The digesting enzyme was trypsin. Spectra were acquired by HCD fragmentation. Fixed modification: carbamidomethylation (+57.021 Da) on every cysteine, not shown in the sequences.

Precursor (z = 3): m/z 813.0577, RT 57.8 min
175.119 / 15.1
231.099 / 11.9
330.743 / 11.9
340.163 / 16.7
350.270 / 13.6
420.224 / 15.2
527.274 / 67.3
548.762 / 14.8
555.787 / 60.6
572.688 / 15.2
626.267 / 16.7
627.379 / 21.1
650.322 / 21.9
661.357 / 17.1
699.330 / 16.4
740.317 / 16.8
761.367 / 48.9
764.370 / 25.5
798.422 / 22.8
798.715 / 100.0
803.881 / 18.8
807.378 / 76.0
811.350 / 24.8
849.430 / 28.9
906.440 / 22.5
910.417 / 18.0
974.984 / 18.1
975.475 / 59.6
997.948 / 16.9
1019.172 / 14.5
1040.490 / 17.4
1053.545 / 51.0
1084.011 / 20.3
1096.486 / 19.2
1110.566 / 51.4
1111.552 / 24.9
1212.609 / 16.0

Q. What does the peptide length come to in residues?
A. Length: 24 residues.

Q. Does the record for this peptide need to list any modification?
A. Yes, it is modified: carbamylation on the N-terminus.

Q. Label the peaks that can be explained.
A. 807.378 -> parent-17^3, 527.274 -> y10^2, 555.787 -> y11^2, 1110.566 -> y11, 1053.545 -> y10, 849.430 -> y18^2, 764.370 -> y16^2, 811.350 -> b7, 798.422 -> y7, 906.440 -> y19^2, 1084.011 -> y22^2, 1096.486 -> b22^2, 974.984 -> y20^2, 910.417 -> b8, 1040.490 -> y21^2, 661.357 -> y6, 740.317 -> b6, 340.163 -> b3-18, 626.267 -> b5, 420.224 -> y4, 175.119 -> y1

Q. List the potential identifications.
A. [Carbamyl]-NISMHNAVGGAMTGPGTHQLSSAR (very strong)

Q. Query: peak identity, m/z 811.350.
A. Assignment for m/z 811.350: b7, i.e. the first 7 residues (NISMHNA), charge 1+.

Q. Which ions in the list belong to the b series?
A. b5, b6, b7, b8 and b22.